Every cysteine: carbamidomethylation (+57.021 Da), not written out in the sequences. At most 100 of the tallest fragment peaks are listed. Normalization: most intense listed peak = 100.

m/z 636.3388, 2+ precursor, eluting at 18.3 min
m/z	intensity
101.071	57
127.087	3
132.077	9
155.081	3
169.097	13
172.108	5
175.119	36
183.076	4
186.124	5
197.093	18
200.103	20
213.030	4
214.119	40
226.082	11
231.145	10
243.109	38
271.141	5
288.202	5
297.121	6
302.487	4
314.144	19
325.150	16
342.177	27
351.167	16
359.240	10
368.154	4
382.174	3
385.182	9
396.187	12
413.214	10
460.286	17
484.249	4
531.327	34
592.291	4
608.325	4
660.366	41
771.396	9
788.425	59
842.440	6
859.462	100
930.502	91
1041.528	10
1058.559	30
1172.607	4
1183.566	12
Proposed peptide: VNQAAQEATAIR
ID confidence: confident, 99%
Not ruled out: none close
Molecular formula: C52H90N18O19
Theoretical neutral mass: 1270.6630 Da
Mass error: +0.1 ppm
Intensity explained: 87%
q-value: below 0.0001
Observed mass: 1270.663 Da
Identified fragments: 175.12 (y1) | 288.20 (y2) | 359.24 (y3) | 460.29 (y4) | 531.33 (y5) | 660.37 (y6) | 788.43 (y7) | 859.46 (y8) | 930.50 (y9) | 1058.56 (y10) | 1172.61 (y11) | 214.12 (b2) | 342.18 (b3) | 413.21 (b4) | 484.25 (b5) | 771.40 (y7-NH3) | 842.44 (y8-NH3) | 1041.53 (y10-NH3) | 197.09 (b2-NH3) | 325.15 (b3-NH3) | 396.19 (b4-NH3) | 186.12 (a2) | 172.11 (int(QA-CO)) | 200.10 (int(QA)) | 243.11 (int(NQ)) | 271.14 (int(QAA)) | 314.14 (int(NQA)) | 385.18 (int(NQAA)) | 101.07 (Q immonium)

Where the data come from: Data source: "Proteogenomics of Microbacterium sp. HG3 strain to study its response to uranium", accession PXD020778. Sample source (organism): Microbacterium sp. Sample conditions: strain: HG3. Protein digestion was performed with trypsin. Data were collected on Q Exactive HF.